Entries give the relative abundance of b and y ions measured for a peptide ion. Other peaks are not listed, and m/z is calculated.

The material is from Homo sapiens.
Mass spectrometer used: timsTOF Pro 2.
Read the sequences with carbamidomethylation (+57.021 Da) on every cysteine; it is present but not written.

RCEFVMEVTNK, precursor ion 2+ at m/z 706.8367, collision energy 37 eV
362.203|84 y3, 461.272|100 y4, 590.314|59 y5, 692.318|59 b5
721.355|60 y6, 823.359|34 b6, 952.402|47 b7, 1051.470|60 b8
1152.518|23 b9, 1266.561|50 b10

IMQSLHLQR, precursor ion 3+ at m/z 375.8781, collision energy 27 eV
277.164|45 y4 2+, 303.178|40 y2, 333.706|37 y5 2+, 377.222|35 y6 2+
412.228|36 b7 2+, 416.262|31 y3, 441.251|38 y7 2+, 476.258|24 b8 2+
553.320|70 y4, 573.307|23 b5, 666.405|43 y5, 753.437|100 y6
881.495|19 y7

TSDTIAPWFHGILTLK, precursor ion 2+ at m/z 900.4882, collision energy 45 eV
304.114|52 b3, 361.245|48 y3, 405.162|8 b4, 474.329|66 y4
518.246|46 b5, 589.283|76 b6, 644.434|68 y6, 781.493|48 y7
872.415|45 b8, 928.561|57 y8, 1019.483|17 b9, 1114.641|28 y9
1156.542|34 b10, 1211.693|100 y10, 1213.564|6 b11, 1282.731|59 y11
1395.815|32 y12

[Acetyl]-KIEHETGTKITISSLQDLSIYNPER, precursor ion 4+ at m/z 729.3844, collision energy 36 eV
390.698|45 b6 2+, 413.239|21 b3, 439.722|53 y7 2+, 496.264|7 y8 2+
674.349|37 y11 2+, 740.904|7 b13 2+, 761.381|25 y13 2+, 780.389|18 b6
784.420|22 b14 2+, 817.923|16 y14 2+, 878.437|100 y7, 904.991|19 b16 2+
962.505|19 b17 2+, 991.521|41 y8, 1019.047|11 b18 2+, 1066.553|13 b9
1106.548|12 y9, 1118.595|18 y20 2+, 1179.637|20 b10, 1257.658|12 b22 2+

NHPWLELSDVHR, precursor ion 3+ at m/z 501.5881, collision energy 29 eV
252.109|19 b2, 312.178|37 y2, 349.162|27 b3, 363.698|28 y6 2+
411.246|50 y3, 526.273|20 y4, 535.241|45 b4, 577.801|37 y9 2+
596.293|20 b10 2+, 613.305|100 y5, 626.328|28 y10 2+, 648.325|31 b5
726.389|15 y6, 777.368|33 b6, 855.432|36 y7, 890.452|24 b7
968.516|41 y8, 1092.511|13 b9, 1154.595|16 y9